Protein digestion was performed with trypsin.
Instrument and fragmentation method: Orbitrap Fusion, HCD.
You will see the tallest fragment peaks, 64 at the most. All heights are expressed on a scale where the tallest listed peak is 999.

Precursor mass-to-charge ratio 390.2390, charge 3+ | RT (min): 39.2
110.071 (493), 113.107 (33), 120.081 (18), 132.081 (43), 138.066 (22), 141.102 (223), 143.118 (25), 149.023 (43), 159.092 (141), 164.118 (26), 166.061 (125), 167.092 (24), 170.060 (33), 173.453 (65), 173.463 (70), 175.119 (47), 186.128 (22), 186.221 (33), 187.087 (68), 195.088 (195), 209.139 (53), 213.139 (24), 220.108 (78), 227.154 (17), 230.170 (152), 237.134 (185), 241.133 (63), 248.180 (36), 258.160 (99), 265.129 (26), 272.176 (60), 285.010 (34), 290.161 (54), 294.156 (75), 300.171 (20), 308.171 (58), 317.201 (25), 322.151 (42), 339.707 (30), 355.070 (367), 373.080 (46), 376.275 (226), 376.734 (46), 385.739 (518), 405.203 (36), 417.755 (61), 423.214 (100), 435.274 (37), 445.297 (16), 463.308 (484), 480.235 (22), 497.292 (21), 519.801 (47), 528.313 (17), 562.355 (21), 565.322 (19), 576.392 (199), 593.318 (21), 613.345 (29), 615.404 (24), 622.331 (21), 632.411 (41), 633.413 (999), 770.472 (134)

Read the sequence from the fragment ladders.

The 3+ precursor at m/z 390.2390 corresponds to a neutral mass of 1167.695 Da.

From the C-terminus, the y series, with water plus one proton (19.018) as its origin:
y1 376.275: +357.257 = K(+229.16)
y2 463.308: +87.033 = S
y3 576.392: +113.084 = L/I
y4 633.413: +57.021 = G
y5 770.472: +137.059 = H
Spacing between the final y ion and MH+: 398.23 = a stretch that the mass alone does not identify

Stepping through the b ions from the N-terminus, beginning from a proton (1.007):
b2 300.171: +299.164 = possibly L/I + W
b? 593.318: +293.147 = possibly H + R
Going from the last b ion to the whole peptide (MH+ minus water): 557.37 = a stretch that the mass alone does not identify

From b 300.171, y 770.472 and the neutral mass: 99.07 = V

Result: [gap 299.164]VHGLSK(+229.16), incomplete where a mass is shown. L = Leu or Ile.

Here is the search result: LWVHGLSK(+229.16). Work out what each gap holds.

LW accounts for the 299.164 gap (calc. 299.163).
Whole peptide: calculated 1167.697 Da, measured 1167.695.

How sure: very high
Ions assigned: H immonium (110.071); W immonium (159.092); int HG-CO (167.092); int HG (195.088); int VH-CO (209.139); cleaved tag (230.170); int VH (237.134); a2 (272.176); int VHG (294.156); b2 (300.171); int HGL (308.171); y1 (376.275); y5-H2O²⁺ (376.734); y5²⁺ (385.739); int WVH (423.214); y6²⁺ (435.274); y2-H2O (445.297); y2 (463.308); int WVHG (480.235); y7-NH3²⁺ (519.801); y7²⁺ (528.313); a5 (565.322); y3 (576.392); b5 (593.318); y4-H2O (615.404); y4 (633.413); y5 (770.472)